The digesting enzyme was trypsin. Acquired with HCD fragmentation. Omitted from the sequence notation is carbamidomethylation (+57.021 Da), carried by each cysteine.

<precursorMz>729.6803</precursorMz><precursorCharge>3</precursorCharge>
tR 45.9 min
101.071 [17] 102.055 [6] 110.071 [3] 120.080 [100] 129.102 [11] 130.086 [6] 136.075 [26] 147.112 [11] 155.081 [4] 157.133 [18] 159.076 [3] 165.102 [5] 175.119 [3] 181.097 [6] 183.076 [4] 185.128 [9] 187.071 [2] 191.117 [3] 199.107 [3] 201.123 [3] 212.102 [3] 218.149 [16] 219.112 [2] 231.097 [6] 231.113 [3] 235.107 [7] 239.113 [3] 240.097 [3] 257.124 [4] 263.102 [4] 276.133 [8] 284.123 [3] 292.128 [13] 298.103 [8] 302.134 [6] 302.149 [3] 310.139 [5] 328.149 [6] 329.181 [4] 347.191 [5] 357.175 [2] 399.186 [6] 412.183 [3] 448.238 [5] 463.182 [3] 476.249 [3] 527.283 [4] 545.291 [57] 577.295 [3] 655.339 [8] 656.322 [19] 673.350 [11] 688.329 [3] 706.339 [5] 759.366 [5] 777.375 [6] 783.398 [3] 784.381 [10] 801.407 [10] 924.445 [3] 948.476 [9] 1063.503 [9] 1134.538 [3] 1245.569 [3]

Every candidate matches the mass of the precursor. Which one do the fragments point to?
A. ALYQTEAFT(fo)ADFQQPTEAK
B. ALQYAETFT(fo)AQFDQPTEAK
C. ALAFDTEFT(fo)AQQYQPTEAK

A.

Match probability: 90%
Interpreted peaks: {"immonium Q": 101.07, "immonium E": 102.06, "immonium F": 120.08, "y1-H2O": 129.10, "y1-NH3": 130.09, "immonium Y": 136.08, "y1": 147.11, "a2": 157.13, "internal AD-CO": 159.08, "internal PT-H2O": 181.10, "b2": 185.13, "internal AD": 187.07, "internal AF-CO": 191.12, "internal PT": 199.11, "y2-NH3": 201.12, "y2": 218.15, "internal AF": 219.11, "internal TE": 231.10, "internal DF-CO": 235.11, "internal QQ": 257.12, "internal DF": 263.10, "internal FQ": 276.13, "internal TEA-H2O": 284.12, "internal YQ": 292.13, "internal TEA": 302.13, "internal PTE-H2O": 310.14, "internal PTE": 328.15, "y3-H2O": 329.18, "y3": 347.19, "internal PTEA": 399.19, "y4": 448.24, "internal FT(fo)AD": 463.18, "b4": 476.25, "y5-H2O": 527.28, "y5": 545.29, "b5": 577.30, "y6-H2O": 655.34, "y6-NH3": 656.32, "y6": 673.35, "b6-H2O": 688.33, "b6": 706.34, "b7-H2O": 759.37, "b7": 777.38, "y7-H2O": 783.40, "y7-NH3": 784.38, "y7": 801.41, "b8": 924.45, "y8": 948.48, "y9": 1063.50, "y10": 1134.54, "y11-H2O": 1245.57}